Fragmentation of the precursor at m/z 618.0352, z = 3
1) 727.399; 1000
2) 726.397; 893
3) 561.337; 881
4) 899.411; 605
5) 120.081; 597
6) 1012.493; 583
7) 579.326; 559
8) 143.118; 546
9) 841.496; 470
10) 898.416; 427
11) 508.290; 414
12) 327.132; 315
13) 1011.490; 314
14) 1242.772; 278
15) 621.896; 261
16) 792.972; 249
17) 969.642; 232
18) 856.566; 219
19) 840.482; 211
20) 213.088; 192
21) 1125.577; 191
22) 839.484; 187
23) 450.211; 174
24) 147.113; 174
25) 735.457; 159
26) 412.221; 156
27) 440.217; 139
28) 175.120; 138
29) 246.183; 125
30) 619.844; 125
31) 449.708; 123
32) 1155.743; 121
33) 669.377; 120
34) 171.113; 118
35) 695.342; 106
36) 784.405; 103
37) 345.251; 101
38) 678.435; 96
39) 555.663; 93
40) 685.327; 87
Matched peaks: {"147.11": "y(1) +K", "246.18": "y(2) +V", "345.25": "y(3) +V", "856.57": "y(7)", "969.64": "y(8) +L", "1155.74": "y(10) +SV", "1242.77": "y(11) +S", "621.90": "y(11)(2+)", "678.44": "y(12)(2+) +I", "735.46": "y(13)(2+) +N", "792.97": "y(14)(2+) +D", "841.50": "y(15)(2+) +P", "561.34": "y(15)(3+)", "171.11": "b(2) +GL", "143.12": "a(2)", "327.13": "internal-PDN", "440.22": "internal-LPDN"}
What it could be: {"GLPDNISSVLNK(cam)LVVVK": "70%"}
Observed mass: 1851.084 Da

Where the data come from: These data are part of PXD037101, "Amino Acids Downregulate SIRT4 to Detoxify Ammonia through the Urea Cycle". Sampled organism(s): Mus musculus. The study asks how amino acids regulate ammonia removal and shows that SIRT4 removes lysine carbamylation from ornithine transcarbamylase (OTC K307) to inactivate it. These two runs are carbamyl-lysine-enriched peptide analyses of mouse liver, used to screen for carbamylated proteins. Sample details: material: liver; extract: carbamyl-lysine peptide immunoenrichment. Peptides were produced with trypsin as the protease. Which instrument and fragmentation? Orbitrap Fusion Lumos and HCD.